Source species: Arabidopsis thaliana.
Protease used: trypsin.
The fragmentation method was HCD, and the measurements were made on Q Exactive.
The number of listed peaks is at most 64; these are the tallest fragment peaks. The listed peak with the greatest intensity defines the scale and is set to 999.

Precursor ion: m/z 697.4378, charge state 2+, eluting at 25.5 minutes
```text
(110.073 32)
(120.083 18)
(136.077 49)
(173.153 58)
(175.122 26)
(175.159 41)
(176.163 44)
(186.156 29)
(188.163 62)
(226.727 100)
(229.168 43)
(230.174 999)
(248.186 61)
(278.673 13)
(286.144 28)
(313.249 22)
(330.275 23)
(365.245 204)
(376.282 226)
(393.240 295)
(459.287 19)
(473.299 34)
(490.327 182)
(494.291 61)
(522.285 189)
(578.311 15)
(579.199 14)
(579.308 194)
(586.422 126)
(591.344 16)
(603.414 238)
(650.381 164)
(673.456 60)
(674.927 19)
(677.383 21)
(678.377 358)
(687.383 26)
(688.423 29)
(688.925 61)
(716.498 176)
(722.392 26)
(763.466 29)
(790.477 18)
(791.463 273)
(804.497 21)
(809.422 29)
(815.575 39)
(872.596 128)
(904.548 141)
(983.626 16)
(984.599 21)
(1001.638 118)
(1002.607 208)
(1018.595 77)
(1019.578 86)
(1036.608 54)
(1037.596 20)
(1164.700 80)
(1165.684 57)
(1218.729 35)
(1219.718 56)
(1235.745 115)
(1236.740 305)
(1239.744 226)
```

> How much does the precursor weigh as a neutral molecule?
Subtract 1.00728 from the m/z and multiply the result by 2: 1392.861 Da.

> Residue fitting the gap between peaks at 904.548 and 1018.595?
Gap 114.047: asparagine (N), residue mass 114.043.

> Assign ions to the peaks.
376.282: y1 +K(+229.16), 490.327: y2 +N, 603.414: y3 +L, 716.498: y4 +I, 815.575: y5 +V, 872.596: y6 +G, 1001.638: y7 +E, 393.240: b1 +(+229.16)-Y, 522.285: b2 +E, 579.308: b3 +G, 678.377: b4 +V, 791.463: b5 +I, 904.548: b6 +L, 1018.595: b7 +N, 473.299: y2-NH3, 983.626: y7-H2O, 365.245: a1, 494.291: a2, 650.381: a4, 763.466: a5, 688.925: p-NH3++, 286.144: internal-EGV, 136.077: immonium Y, 230.174: tag ion

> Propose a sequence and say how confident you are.
(+229.16)-YEGVILNK(+229.16) (confidence 99%)

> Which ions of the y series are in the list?
y1, y2, y3, y4, y5, y6 and y7.

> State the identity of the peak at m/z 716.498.
m/z 716.498 represents y4, namely the last 4 residues (ILNK), charge 1+.

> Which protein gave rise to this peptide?
Large ribosomal subunit protein uL5z (RPL11A, P42795), residues 169 to 176 (not unique: other genes encoding it, 5).

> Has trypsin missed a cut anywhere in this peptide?
Missed sites: 0.